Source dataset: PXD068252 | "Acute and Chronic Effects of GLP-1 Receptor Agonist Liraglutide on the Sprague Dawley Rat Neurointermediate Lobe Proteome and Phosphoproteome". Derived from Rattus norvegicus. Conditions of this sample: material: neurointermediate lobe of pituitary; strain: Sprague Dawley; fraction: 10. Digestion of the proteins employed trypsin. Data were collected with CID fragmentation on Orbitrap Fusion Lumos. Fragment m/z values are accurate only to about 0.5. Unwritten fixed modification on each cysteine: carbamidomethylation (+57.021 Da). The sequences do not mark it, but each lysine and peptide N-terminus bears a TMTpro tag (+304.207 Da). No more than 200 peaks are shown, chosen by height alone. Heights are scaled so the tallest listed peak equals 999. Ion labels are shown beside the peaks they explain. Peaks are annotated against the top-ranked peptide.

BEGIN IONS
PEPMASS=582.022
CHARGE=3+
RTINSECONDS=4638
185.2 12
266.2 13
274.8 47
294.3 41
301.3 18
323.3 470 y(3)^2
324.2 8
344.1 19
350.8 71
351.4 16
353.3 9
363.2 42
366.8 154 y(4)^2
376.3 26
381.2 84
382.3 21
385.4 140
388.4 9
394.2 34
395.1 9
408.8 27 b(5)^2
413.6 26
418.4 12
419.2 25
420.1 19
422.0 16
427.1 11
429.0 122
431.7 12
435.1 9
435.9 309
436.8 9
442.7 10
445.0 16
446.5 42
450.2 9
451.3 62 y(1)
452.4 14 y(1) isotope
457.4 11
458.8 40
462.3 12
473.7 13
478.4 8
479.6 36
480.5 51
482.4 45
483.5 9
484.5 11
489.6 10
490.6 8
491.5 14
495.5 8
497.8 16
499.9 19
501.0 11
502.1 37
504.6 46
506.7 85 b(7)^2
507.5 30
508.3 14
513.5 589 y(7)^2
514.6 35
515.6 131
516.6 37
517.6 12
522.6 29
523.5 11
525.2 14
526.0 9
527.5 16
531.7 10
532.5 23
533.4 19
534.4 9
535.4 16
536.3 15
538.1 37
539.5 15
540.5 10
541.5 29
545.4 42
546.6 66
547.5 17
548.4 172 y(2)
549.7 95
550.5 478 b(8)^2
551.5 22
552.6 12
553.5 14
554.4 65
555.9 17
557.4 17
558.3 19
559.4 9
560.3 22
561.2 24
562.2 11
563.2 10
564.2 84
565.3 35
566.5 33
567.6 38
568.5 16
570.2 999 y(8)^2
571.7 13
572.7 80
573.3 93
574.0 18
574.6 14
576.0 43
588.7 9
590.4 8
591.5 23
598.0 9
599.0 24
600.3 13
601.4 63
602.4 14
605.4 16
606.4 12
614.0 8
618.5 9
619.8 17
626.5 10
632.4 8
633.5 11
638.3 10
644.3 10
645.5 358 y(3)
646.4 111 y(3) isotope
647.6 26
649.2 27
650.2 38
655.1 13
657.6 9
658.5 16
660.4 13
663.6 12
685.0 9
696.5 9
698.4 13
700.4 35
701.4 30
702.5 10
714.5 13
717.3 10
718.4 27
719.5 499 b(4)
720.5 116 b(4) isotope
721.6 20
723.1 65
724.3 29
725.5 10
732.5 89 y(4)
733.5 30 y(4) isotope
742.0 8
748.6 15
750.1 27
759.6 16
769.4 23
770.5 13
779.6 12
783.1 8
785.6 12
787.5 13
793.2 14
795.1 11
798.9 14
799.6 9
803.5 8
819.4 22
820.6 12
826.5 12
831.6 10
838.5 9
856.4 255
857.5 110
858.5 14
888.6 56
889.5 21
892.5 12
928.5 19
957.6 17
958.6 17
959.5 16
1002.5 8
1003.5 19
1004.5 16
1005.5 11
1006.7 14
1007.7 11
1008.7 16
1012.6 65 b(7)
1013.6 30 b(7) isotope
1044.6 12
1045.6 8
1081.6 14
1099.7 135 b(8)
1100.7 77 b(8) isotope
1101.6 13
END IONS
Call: EATLPPVSPPK
Conf.: 99%
Alternative assignments: none
Chemical formula: C68[13C]14H136N14[15N]4O22
Calculated mass: 1743.0428 Da
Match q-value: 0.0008
Precursor neutral mass: 1743.044 Da
Residues whose order the peaks leave open: E1-T3, P6-V7